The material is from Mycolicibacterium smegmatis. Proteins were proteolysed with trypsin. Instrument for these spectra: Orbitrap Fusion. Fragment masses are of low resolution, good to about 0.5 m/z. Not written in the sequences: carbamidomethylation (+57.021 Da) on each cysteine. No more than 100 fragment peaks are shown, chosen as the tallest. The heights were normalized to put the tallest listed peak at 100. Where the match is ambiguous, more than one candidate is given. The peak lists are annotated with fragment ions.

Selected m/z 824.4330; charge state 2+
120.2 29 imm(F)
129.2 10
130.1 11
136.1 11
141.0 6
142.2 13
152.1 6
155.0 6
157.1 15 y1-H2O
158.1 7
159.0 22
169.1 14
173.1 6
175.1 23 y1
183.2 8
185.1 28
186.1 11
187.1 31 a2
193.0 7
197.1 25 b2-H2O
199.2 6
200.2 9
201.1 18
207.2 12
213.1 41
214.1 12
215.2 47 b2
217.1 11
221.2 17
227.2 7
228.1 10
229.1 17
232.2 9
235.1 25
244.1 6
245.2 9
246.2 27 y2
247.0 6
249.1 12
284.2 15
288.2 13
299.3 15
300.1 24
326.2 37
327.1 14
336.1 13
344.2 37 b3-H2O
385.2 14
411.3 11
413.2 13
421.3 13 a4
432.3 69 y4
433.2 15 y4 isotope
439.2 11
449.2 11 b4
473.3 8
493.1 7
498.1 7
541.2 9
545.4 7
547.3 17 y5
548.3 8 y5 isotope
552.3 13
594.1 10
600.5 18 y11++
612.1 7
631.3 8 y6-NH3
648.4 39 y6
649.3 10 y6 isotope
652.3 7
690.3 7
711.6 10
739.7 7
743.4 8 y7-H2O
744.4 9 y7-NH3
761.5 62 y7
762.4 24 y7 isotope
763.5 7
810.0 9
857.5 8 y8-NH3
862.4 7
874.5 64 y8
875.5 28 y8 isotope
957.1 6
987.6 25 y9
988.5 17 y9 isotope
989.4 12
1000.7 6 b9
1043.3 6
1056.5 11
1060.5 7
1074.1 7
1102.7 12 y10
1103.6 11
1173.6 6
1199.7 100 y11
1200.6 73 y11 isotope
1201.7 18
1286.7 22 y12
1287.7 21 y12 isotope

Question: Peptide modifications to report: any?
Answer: No.

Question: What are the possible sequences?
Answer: LTFSPDILLTDGEAR (99%)